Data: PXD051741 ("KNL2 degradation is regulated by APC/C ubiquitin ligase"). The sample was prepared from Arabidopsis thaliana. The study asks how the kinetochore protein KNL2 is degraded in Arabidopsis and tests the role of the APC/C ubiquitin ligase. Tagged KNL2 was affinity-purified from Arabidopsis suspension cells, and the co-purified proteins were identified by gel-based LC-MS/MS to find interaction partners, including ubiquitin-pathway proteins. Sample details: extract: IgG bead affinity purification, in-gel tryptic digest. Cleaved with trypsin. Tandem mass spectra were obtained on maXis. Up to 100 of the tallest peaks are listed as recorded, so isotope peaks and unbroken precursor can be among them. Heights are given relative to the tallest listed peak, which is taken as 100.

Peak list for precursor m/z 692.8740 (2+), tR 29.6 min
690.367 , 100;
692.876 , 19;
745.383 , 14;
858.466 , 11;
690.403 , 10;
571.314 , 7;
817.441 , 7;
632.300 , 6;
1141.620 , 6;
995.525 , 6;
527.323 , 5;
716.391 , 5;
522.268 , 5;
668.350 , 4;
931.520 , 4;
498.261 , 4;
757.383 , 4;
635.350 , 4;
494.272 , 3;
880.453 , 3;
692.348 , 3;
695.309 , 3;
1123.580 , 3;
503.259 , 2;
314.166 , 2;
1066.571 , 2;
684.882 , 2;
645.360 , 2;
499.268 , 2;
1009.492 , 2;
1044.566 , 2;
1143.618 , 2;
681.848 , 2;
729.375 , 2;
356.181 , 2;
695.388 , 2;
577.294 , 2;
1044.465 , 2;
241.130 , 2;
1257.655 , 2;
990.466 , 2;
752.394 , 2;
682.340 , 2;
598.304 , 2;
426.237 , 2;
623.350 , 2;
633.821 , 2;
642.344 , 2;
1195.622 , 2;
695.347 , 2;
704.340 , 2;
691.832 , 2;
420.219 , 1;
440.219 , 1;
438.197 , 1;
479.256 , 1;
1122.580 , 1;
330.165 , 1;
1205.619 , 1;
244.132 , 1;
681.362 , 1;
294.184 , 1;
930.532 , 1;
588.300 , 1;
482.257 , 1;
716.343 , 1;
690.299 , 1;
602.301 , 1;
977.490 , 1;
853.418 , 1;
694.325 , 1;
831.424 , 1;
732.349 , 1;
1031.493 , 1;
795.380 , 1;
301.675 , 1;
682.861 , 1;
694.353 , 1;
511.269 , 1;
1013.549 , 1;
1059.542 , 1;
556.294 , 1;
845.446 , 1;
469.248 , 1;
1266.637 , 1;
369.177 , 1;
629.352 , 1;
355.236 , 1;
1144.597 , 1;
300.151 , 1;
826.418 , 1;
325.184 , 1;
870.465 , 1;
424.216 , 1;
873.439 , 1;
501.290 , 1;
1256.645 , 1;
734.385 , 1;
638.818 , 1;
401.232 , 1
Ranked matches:
#1 KDPNLTAEEIVR	0.90
PTMs: none; Chemical formula: C59H101N17O21; Calculated monoisotopic mass: 1383.7358 Da; Precursor mass error: -1.7 ppm; Explained intensity: 16%; Bond coverage: 8 of 11; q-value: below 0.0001
Annotation:
| m/z | ion |
|---|---|
| 645.360 | y5 |
| 716.391 | y6 +A |
| 817.441 | y7 +T |
| 930.532 | y8 +L |
| 1044.566 | y9 +N |
| 1141.620 | y10 +P |
| 571.314 | y10²⁺ |
| 1256.645 | y11 +D |
| 244.132 | b2 +KD |
| 556.294 | b10²⁺ |
| 438.197 | b4-NH3 |
| 692.876 | p²⁺ |